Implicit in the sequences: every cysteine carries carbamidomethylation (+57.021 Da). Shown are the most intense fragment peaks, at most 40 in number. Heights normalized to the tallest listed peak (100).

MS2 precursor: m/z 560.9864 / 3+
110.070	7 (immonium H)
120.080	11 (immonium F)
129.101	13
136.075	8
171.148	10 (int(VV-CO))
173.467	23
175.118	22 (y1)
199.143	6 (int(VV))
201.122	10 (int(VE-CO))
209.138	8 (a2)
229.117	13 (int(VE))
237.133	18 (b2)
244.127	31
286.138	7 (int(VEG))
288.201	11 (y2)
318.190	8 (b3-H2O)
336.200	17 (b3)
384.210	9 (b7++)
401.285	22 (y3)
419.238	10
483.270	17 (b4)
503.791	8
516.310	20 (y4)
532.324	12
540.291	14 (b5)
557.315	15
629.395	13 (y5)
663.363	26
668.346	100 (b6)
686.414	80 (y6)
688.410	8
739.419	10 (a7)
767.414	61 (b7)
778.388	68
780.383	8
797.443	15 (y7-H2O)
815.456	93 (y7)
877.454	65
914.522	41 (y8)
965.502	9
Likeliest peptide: HVVFGQVVEGLDIIR 0.99
Theoretical neutral mass: 1679.9359 Da | Protein: Peptidyl-prolyl cis-trans isomerase (ROHU_024689, A0A498MHQ4) | Taxon: Labeo rohita | Order not shown by the fragments: H1-V2

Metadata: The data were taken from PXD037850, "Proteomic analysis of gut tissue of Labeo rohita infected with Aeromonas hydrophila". Sample source (organism): Labeo rohita. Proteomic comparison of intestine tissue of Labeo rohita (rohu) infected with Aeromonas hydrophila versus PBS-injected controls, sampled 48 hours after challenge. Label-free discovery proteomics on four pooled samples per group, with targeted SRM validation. The sample: material: intestine tissue; treatment: vehicle (PBS injection); time: 48 hours post infection. Proteins were digested with trypsin. Tandem mass spectra were obtained on Orbitrap Fusion by means of HCD fragmentation.